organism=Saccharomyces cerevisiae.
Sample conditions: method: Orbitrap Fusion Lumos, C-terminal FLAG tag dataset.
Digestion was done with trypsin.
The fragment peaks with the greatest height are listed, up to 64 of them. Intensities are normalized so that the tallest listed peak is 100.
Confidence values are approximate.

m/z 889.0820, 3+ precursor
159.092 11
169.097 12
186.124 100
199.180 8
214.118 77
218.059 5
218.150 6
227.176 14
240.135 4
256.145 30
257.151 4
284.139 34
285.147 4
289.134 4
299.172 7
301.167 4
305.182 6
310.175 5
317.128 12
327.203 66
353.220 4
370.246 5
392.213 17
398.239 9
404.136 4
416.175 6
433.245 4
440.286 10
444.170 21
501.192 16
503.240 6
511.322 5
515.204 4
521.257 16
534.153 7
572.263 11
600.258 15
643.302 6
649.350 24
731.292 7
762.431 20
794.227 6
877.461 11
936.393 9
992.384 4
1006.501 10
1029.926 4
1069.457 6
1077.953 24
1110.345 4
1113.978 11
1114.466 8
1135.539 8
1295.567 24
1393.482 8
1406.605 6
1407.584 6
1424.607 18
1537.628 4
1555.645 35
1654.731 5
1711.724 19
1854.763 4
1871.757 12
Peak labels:
* 218.150 = y2 +AK
* 305.182 = y3 +S
* 392.213 = y4 +S
* 521.257 = y5 +E
* 649.350 = y6 +K
* 762.431 = y7 +I
* 877.461 = y8 +D
* 1006.501 = y9 +E
* 1135.539 = y10 +E
* 1295.567 = y11 +C[Carbamidomethyl]
* 1424.607 = y12 +E
* 1555.645 = y13 +M
* 1654.731 = y14 +V
* 1711.724 = y15 +G
* 1871.757 = y16 +C[Carbamidomethyl]
* 936.393 = y16++
* 1077.953 = y18++ +PW
* 214.118 = b2 +NV
* 327.203 = b3 +I
* 440.286 = b4 +L
* 511.322 = b5 +A
* 503.240 = y5-H2O
* 1406.605 = y12-H2O
* 1407.584 = y12-NH3
* 1537.628 = y13-H2O
* 1854.763 = y16-NH3
* 1069.457 = y18-NH3++
* 310.175 = b3-NH3
* 186.124 = a2
* 169.097 = int AP
* 199.180 = int IL-CO
* 218.059 = int C[Carbamidomethyl]G
* 227.176 = int IL
* 256.145 = int PW-CO
* 284.139 = int PW
* 317.128 = int C[Carbamidomethyl]GV
* 404.136 = int WC[Carbamidomethyl]G
* 444.170 = int PWC[Carbamidomethyl]
* 501.192 = int PWC[Carbamidomethyl]G
* 515.204 = int APWC[Carbamidomethyl]
* 534.153 = int C[Carbamidomethyl]EED
* 600.258 = int PWC[Carbamidomethyl]GV
* 159.092 = imm(W)
Sequence: NVILAPWC[Carbamidomethyl]GVMEC[Carbamidomethyl]EEDIKESSAK 99%
Modified residues: carbamidomethylation on C8 and carbamidomethylation on C13
Chemical formula: C113H181N29O39S3
Monoisotopic mass: 2664.2234 Da
Intensity explained: 86%
Backbone bonds with an ion: 19 of 22
Organism: Saccharomyces cerevisiae